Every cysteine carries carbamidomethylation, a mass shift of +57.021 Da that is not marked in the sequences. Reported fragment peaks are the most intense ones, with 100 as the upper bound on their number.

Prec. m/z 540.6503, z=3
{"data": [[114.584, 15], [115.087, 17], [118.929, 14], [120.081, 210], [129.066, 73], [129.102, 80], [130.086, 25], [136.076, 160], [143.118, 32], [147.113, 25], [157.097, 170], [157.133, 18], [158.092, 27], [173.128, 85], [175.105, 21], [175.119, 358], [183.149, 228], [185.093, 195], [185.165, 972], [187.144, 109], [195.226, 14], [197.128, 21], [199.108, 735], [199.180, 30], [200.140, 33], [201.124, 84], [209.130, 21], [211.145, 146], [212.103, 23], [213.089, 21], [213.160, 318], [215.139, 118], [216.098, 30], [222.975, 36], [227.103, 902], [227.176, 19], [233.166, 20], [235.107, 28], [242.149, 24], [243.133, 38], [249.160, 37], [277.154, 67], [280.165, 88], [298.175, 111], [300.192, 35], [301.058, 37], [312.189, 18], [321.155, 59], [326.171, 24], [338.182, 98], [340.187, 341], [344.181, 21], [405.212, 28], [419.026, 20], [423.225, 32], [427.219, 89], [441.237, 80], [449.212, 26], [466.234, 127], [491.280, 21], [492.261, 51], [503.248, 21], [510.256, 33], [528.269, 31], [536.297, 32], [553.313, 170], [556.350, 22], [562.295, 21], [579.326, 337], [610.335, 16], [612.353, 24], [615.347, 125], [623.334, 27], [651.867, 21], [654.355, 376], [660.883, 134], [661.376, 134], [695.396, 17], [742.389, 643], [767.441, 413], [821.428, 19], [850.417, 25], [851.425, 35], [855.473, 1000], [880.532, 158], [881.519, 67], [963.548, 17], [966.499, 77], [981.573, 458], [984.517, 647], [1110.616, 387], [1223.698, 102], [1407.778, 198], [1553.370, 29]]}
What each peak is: y1 = 175.119 | y4 = 553.313 | y5 = 654.355 | y6 = 767.441 | y7 = 880.532 | y8 = 981.573 | y9 = 1110.616 | y10 = 1223.698 | y10^2 = 612.353 | y11^2 = 660.883 | y12 = 1407.778 | b2 = 213.160 | b3 = 300.192 | y1-17 = 158.092 | y12-18^2 = 695.396 | a2 = 185.165 | internal-ISP-18 = 280.165 | internal-ISP = 298.175 | internal-LET-18 = 326.171 | internal-PLE = 340.187 | internal-LET = 344.181 | internal-SPLE = 427.219 | internal-PLET = 441.237 | imm(Y) = 136.076
Best candidate: VISPLETLLTSYKR - 0.98
Mods: none | Formula: C74H126N18O22 | Error: -0.2 ppm | Share of listed intensity explained: 40% | Bond coverage: 10 of 13 | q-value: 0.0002 | Order taken from the database: V1-I2, S11-K13

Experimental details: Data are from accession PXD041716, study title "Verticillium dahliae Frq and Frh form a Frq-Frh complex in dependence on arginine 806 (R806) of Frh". The analysed material came from Verticillium dahliae JR2. Sample conditions: strain: JR2; material: mycelium; medium: simulated xylem medium; time: 2 days; extract: GFP pull-down eluate. The digest was prepared with trypsin. The mass spectrometer used for acquisition was Q Exactive HF. Note that fragments of known charge are reported as if singly charged.